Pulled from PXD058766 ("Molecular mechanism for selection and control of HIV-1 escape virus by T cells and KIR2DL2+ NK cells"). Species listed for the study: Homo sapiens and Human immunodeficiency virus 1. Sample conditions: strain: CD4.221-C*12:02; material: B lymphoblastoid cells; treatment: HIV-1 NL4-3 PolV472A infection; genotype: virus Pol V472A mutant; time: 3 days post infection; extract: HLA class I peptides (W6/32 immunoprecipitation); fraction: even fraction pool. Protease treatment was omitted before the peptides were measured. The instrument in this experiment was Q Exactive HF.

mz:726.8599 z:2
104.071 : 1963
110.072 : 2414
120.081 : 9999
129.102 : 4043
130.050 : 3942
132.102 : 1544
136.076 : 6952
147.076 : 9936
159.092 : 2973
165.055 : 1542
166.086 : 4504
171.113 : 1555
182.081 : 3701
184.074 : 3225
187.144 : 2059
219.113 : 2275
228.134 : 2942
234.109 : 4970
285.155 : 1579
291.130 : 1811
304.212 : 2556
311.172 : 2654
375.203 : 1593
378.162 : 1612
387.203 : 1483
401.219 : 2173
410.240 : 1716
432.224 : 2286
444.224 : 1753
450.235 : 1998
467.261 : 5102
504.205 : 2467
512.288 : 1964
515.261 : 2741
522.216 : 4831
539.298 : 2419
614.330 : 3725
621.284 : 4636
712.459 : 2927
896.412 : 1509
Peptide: LGTWVFQVGSSGSQ
Probability correct: 99%
Modifications: none
Chemical formula: C65H97N17O21
Calculated monoisotopic mass: 1451.7045 Da
Error: +0.5 ppm
Share of listed intensity explained: 51%
Species: Homo sapiens
Precursor neutral mass: 1451.705 Da
Order not shown by the fragments: L1-G2, T3-V5, F6-Q7, G9-S10
Peaks accounted for:
120.08  imm. F
147.08  y1
234.11  y2
522.22  y6
621.28  y7
130.05  y1-NH3
159.09  imm. W
228.13  int(QV)
504.21  y6-H2O
539.30  b5-H2O
432.22  int(FQVG)
291.13  y3
444.22  int(GTWV)
378.16  y4
375.20  int(VFQ)
285.16  int(QVG)
171.11  b2
896.41  y9
387.20  int(TWV)